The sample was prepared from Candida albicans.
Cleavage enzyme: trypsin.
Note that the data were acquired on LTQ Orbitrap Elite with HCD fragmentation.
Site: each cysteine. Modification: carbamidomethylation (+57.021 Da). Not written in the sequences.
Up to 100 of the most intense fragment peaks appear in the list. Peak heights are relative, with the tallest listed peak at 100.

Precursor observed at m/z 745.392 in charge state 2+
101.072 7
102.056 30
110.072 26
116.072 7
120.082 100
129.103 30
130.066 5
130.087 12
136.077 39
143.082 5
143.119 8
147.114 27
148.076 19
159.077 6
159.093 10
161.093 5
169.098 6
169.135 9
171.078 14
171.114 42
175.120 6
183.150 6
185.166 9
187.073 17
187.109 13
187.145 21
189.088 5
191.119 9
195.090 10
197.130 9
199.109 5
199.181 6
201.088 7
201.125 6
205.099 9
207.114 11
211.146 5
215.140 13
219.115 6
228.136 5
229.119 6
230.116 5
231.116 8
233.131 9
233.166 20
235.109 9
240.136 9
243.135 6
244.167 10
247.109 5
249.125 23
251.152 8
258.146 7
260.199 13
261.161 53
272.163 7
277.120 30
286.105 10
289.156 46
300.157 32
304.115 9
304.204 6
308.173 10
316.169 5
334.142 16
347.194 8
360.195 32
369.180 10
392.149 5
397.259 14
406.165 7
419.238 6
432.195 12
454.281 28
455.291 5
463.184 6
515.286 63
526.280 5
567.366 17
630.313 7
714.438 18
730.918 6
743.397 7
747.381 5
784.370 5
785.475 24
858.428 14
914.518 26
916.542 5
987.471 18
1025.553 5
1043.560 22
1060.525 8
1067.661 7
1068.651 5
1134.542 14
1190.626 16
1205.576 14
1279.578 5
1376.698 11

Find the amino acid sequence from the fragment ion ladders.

The precursor m/z of 745.392 at charge 2+ translates to a neutral mass of 1488.769 Da.

y ladder, starting at 19.018 for water plus a proton, read from the C-terminus:
y1 147.114: +128.096 = K
y2 260.199: +113.085 = L/I
y3 397.259: +137.060 = H
y4 454.281: +57.022 = G
y5 567.366: +113.085 = L/I
y6 714.438: +147.072 = F
y7 785.475: +71.037 = A
y8 914.518: +129.043 = E
y9 1043.560: +129.042 = E
y10 1190.626: +147.066 = F
y(n) 1376.698: +186.072 = perhaps W, or A + D, or E + G (order unknown)
Last y ion to whole peptide (MH+): 113.08 = L/I

The b series is read from the N-terminus and starts from a proton (1.007):
b2 171.114: +170.107 = perhaps A + V, or G + L/I (order unknown)
b3 300.157: +129.043 = E

Between the cleavages of b 171.114 and y 1376.698, by the precursor mass: 57.03 = G

We match the spectrum to IGEFEEAFLGHLK, calculated mass 1488.761 Da. The ladders do not distinguish L from I.

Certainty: 99%
Peak labels: 120.082 is immonium F, 171.114 is b2, 300.157 is b3, 102.056 is immonium E, 129.103 is y1-H2O, 454.281 is y4, 147.114 is y1, 914.518 is y8, 110.072 is immonium H, 785.475 is y7, 1043.560 is y9, 714.438 is y6, 567.366 is y5, 334.142 is int. GEF, 1190.626 is y10, 397.259 is y3, 260.199 is y2, 130.087 is y1-NH3, 1376.698 is y12, 308.173 is int. LGH, 143.119 is a2, 406.165 is int. EFE, 272.163 is a3, 463.184 is int. GEFE, 1025.553 is y9-H2O